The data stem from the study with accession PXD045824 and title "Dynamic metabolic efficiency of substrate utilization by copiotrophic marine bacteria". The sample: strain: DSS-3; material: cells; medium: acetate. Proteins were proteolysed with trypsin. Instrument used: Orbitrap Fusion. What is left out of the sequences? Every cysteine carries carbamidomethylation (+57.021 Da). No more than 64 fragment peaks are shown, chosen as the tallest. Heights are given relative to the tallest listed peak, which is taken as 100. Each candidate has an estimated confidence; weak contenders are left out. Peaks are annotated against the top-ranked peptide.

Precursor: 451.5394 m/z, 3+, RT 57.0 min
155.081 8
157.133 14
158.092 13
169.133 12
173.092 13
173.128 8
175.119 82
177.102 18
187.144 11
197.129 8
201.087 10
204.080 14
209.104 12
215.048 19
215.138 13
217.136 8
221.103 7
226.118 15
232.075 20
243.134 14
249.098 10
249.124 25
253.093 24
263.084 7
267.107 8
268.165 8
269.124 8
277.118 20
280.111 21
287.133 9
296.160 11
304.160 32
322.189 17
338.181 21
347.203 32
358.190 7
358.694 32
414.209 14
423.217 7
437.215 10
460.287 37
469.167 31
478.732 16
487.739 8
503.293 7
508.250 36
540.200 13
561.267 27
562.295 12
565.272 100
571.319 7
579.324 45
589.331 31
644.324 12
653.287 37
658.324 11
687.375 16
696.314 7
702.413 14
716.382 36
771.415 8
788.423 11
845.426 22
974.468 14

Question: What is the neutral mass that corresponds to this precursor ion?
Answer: Taking the proton mass 1.00728 off the m/z and then multiplying by 3 gives 1351.596 Da.

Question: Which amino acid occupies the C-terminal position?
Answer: R, arginine.

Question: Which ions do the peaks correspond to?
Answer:
175.119	y1
338.181	y2
579.324	y4
716.382	y5
358.694	y5^2+
845.426	y6
423.217	y6^2+
974.468	y7
487.739	y7^2+
561.267	y8^2+
232.075	b2
158.092	y1-NH3
562.295	y4-NH3
414.209	y6-H2O^2+
478.732	y7-H2O^2+
204.080	a2

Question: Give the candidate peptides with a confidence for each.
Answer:
1. ACFEEHQIYR (prob. 99%)
Probably mixed in: LAHDTDMGGFER, 3+, precursor 450.20. Ions: y2 304.160, b3 322.189, b4 437.215, y4 508.250, y5 565.272, b6 653.287, y6 696.314